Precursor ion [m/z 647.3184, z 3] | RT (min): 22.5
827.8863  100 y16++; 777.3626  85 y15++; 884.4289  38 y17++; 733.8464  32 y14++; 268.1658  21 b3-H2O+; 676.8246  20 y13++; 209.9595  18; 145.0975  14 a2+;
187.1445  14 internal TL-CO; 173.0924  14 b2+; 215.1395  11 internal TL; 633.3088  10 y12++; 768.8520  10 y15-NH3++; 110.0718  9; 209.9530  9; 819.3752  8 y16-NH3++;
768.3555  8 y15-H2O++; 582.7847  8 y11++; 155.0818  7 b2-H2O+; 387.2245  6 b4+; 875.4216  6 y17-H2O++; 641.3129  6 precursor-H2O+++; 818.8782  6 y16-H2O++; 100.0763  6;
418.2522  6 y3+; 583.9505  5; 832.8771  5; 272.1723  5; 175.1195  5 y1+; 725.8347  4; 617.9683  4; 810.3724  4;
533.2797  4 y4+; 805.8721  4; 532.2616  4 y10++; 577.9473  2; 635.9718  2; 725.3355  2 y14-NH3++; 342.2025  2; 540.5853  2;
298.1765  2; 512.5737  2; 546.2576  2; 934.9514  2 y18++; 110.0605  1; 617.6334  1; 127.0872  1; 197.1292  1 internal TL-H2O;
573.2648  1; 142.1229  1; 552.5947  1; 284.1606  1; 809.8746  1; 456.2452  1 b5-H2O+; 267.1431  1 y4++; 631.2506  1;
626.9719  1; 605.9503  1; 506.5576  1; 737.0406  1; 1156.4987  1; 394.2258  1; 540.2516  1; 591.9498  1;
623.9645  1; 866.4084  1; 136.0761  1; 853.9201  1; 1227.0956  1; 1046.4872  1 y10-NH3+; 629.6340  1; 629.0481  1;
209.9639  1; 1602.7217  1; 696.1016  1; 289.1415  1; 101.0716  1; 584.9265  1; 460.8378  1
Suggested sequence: ATLTSNSTTGTSIGDDSRR, 99%
Chemical formula: C75H130N26O34 | Mass error: +4.7 ppm | Matched intensity: 79% | Cleavages seen: 12 of 18 | Neutral mass: 1938.933 Da | Order taken from the database: G10-D15, S17-R18

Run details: Sampled organism(s): Homo sapiens. The method of fragmentation was HCD.